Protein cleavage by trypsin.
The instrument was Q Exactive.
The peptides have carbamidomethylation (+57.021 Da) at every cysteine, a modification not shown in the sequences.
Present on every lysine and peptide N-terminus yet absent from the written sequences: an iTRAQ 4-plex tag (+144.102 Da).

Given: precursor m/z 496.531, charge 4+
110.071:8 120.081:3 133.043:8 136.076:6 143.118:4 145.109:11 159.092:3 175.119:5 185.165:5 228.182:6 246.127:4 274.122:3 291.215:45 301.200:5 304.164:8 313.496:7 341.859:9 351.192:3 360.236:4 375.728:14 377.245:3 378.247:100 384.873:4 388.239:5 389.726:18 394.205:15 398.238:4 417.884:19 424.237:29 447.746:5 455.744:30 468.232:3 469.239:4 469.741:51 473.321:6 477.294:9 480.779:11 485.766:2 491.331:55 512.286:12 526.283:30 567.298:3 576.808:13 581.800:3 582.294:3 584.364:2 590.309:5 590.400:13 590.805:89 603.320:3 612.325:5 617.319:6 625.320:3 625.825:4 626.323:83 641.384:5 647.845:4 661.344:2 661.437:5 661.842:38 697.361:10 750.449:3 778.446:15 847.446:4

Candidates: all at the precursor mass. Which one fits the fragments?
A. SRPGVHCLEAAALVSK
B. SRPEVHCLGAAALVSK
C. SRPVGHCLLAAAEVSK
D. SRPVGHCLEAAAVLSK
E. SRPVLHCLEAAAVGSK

SRPVGHCLEAAAVLSK, listed as D. b and y ions matched to peaks: 18 for A, 12 for B, 11 for C, 20 for D and 4 for E.

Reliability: near certain, 99%
Peak annotations:
imm. H 110.071
imm. C(cam) 133.043
intact tag 145.109
int CL-CO 246.127
int CL 274.122
y1 291.215
b7+++ 313.496
b8+++ 351.192
y2-H2O 360.236
y2 378.247
b2 388.239
b6++ 389.726
b9+++ 394.205
b10+++ 417.884
b7++ 469.741
y3-H2O 473.321
y3 491.331
b8++ 526.283
b9-H2O++ 581.800
b9-NH3++ 582.294
b4 584.364
y4 590.400
b9++ 590.805
b10-H2O++ 617.319
b10++ 626.323
b5 641.384
y5 661.437
b11++ 661.842
b12++ 697.361
a6 750.449
b6 778.446